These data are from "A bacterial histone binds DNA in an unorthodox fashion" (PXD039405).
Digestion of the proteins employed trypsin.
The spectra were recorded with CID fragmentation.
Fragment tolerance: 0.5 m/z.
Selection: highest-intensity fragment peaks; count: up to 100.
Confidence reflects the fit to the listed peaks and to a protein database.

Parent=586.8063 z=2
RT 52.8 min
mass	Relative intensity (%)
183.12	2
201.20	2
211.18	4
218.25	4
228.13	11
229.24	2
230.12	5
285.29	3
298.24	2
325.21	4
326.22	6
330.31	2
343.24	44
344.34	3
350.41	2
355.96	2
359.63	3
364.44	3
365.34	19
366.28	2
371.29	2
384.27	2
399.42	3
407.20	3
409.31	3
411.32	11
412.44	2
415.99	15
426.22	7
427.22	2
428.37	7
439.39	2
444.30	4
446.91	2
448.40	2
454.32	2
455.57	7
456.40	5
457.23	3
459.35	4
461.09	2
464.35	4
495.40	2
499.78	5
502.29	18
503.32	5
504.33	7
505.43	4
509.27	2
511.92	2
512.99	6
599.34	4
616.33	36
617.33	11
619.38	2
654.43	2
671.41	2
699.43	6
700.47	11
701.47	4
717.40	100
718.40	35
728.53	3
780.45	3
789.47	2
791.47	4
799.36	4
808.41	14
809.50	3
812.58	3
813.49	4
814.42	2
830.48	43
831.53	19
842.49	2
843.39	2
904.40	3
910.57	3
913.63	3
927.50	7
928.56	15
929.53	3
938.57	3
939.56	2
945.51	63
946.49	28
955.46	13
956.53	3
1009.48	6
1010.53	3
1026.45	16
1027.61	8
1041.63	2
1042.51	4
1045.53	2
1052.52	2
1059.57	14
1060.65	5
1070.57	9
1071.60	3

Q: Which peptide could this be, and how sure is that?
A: INDLTNHFAK, high, 99%

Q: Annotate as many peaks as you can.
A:
m/z 717.40: y_6
m/z 945.51: y_8
m/z 343.24: b_3
m/z 830.48: y_7
m/z 616.33: y_5
m/z 718.40: y_6 13C
m/z 946.49: y_8 13C
m/z 365.34: y_3
m/z 831.53: y_7 13C
m/z 502.29: y_4
m/z 1026.45: b_9
m/z 928.56: y_8-NH3
m/z 415.99: y_7++
m/z 808.41: b_7
m/z 1059.57: y_9
m/z 955.46: b_8
m/z 228.13: b_2
m/z 617.33: y_5 13C
m/z 1027.61: b_9 13C
m/z 699.43: y_6-H2O
m/z 326.22: b_3-NH3
m/z 1009.48: b_9-NH3
m/z 1060.65: y_9 13C
m/z 503.32: y_4 13C
m/z 599.34: y_5-NH3
m/z 218.25: y_2
m/z 325.21: b_3-H2O
m/z 1042.51: y_9-NH3
m/z 211.18: b_2-NH3
m/z 813.49: y_7-NH3
m/z 791.47: b_7-NH3
m/z 1010.53: b_9-NH3 13C
m/z 809.50: b_7 13C
m/z 929.53: y_8-NH3 13C
m/z 956.53: b_8 13C
m/z 780.45: a_7
m/z 201.20: y_2-NH3
m/z 366.28: y_3 13C
m/z 814.42: y_7-NH3 13C

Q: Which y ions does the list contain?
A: y2, y3, y4, y5, y6, y7, y8 and y9.

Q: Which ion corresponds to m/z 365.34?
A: The peak at m/z 365.34 is assigned to y_3, which represents the last 3 residues (FAK), charge 1+.